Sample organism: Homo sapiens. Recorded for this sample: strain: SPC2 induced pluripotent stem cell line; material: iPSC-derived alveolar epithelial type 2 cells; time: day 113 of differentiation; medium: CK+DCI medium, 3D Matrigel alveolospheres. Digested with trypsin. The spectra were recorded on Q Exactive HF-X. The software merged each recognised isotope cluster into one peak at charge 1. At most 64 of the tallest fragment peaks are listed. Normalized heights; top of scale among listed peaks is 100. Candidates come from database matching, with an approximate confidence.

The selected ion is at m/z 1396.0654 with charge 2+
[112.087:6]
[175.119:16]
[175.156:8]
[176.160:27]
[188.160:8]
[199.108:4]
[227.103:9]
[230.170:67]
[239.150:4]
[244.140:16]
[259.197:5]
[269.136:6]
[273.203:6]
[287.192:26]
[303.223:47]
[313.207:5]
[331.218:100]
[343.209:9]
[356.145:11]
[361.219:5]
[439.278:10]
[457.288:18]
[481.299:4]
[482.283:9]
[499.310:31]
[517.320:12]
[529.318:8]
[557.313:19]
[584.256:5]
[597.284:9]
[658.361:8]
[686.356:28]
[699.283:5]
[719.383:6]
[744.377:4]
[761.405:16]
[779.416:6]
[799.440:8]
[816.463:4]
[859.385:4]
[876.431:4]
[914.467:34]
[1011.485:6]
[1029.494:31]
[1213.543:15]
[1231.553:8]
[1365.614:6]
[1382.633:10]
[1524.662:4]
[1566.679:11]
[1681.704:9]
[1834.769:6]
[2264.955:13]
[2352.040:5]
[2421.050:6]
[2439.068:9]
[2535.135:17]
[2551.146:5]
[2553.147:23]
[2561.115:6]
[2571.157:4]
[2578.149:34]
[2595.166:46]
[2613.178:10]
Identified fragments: 112.087 is imm. R-NH3, 175.119 is y1, 199.108 is int(PE-CO), 227.103 is int(PE), 230.170 is whole tag, 244.140 is y2-H3PO4, 303.223 is a1, 331.218 is b1, 356.145 is int(PEE), 499.310 is y4-H3PO4, 529.318 is a3, 557.313 is b3, 584.256 is int(PEELD), 597.284 is y4, 658.361 is a4, 686.356 is b4, 699.283 is int(PEELDD), 761.405 is y6-H3PO4, 799.440 is b5, 859.385 is y6, 876.431 is y7-H3PO4, 914.467 is b6, 1011.485 is b7-H2O, 1029.494 is b7, 1213.543 is b9-H3PO4, 1382.633 is y11-H3PO4, 1834.769 is b14-H3PO4, 2352.040 is b18-H3PO4
Leading candidate: (+229.16)-TPEELDDS(+79.97)DFETEDFDVRS(+79.97)R (likely, 80%); (+229.16)-TPEELDDSDFET(+79.97)EDFDVRS(+79.97)R (long shot, 20%)
Localization is not certain.
Organism: Homo sapiens